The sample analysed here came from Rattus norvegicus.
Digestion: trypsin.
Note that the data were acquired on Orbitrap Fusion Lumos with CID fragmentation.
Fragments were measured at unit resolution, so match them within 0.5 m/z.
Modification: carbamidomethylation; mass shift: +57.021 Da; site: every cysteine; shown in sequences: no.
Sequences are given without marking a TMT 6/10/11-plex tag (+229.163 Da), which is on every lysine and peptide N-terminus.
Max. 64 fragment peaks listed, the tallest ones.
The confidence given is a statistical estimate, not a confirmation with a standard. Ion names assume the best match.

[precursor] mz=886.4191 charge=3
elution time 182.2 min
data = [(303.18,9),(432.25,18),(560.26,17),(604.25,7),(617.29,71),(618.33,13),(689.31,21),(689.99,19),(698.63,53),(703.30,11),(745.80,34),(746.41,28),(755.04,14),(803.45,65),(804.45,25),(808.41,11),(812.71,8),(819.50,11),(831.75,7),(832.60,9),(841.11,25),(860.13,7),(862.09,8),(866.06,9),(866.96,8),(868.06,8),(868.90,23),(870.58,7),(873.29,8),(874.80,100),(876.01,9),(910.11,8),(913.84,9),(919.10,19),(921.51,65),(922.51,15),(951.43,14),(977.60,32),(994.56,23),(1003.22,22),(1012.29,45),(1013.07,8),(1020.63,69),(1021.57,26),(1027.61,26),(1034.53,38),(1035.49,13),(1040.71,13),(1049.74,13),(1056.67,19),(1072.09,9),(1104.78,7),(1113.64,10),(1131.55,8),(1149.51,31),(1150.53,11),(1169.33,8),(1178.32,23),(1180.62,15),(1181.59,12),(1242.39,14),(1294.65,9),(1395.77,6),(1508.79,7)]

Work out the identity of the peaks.
303.18 -> y2 | 432.25 -> y3 | 560.26 -> y4 | 617.29 -> y5 | 618.33 -> y5 isotope | 689.31 -> b4-H2O or b10-H2O++ | 698.63 -> b10++ | 745.80 -> b11-H2O++ | 755.04 -> b11++ | 803.45 -> y6 | 804.45 -> y6 isotope | 808.41 -> b5 | 812.71 -> b12++ | 819.50 -> y14++ | 841.11 -> b13++ | 860.13 -> y15-H2O++ | 868.90 -> y15++ | 919.10 -> b15-H2O++ | 921.51 -> b6 | 922.51 -> b6 isotope | 977.60 -> y8 | 1012.29 -> b16-H2O++ | 1020.63 -> b7 | 1021.57 -> b7 isotope | 1034.53 -> y9 | 1035.49 -> y9 isotope | 1040.71 -> b17-H2O++ | 1049.74 -> b17++ | 1104.78 -> b18-H2O++ | 1113.64 -> b18++ | 1131.55 -> y10-H2O | 1149.51 -> y10 | 1150.53 -> y10 isotope | 1169.33 -> b19-H2O++ | 1178.32 -> b19++ | 1180.62 -> b8 | 1181.59 -> b8 isotope | 1242.39 -> b20++ | 1294.65 -> b9 | 1395.77 -> b10 | 1508.79 -> b11

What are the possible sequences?
FNESTIVCNTLDGSSWGQEQR - 99%

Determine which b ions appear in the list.
b5, b6, b7, b8, b9, b10, b11, b12, b13, b17, b18, b19 and b20.

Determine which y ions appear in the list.
y2, y3, y4, y5, y6, y8, y9, y10, y14 and y15.